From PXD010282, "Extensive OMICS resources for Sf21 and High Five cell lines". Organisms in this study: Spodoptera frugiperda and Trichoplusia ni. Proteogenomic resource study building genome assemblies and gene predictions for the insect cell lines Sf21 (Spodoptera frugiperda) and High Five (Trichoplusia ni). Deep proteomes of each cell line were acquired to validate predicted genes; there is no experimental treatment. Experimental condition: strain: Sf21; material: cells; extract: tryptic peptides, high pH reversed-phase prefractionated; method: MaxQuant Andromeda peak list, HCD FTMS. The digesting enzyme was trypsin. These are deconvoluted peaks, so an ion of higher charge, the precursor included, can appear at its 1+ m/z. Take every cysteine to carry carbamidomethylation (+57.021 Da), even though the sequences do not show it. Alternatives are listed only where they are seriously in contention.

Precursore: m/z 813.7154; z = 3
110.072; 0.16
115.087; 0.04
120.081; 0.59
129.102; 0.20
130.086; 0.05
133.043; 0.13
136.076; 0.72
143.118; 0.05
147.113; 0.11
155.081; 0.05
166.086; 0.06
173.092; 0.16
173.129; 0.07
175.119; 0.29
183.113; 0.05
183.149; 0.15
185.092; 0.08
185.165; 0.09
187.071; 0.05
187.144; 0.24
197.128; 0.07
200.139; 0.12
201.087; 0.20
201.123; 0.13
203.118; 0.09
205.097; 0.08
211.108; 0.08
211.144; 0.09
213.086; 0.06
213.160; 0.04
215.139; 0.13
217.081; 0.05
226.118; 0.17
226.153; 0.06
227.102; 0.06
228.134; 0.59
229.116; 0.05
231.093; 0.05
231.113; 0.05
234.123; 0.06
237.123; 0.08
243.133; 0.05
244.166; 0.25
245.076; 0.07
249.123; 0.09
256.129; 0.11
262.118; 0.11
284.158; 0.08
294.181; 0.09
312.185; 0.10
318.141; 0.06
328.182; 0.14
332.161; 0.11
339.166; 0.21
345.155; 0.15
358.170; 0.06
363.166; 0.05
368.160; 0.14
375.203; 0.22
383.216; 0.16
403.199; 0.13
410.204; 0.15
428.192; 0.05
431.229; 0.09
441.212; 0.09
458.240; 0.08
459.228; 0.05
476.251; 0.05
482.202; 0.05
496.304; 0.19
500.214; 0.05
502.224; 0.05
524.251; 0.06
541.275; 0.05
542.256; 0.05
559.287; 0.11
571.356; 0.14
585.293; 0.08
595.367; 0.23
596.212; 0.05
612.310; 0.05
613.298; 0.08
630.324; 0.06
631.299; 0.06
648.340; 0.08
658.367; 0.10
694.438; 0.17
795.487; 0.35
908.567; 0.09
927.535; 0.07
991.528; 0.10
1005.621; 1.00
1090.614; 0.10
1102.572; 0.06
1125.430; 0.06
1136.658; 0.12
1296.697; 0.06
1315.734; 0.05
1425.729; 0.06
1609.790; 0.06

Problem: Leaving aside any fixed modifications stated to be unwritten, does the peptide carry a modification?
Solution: No modification to report.

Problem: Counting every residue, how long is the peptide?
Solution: The peptide has 21 residues.

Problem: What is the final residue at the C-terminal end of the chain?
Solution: Arginine, written R.

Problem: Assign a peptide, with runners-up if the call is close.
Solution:
- FGYATDETEECMPLTVVLAHR 0.99

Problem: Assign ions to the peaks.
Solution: 175.119 -> y1 +R | 383.216 -> y3 +AH | 496.304 -> y4 +L | 595.367 -> y5 +V | 694.438 -> y6 +V | 795.487 -> y7 +T | 908.567 -> y8 +L | 1005.621 -> y9 +P | 1136.658 -> y10 +M | 1296.697 -> y11 +C | 1425.729 -> y12 +E | 205.097 -> b2 +FG | 368.160 -> b3 +Y | 1125.430 -> b10-H2O | 110.072 -> immonium H | 120.081 -> immonium F | 133.043 -> immonium C(cam) | 136.076 -> immonium Y

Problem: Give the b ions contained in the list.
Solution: b2 and b3.

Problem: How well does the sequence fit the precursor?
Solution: The theoretical m/z is 813.7155, which gives an error of -0.1 ppm.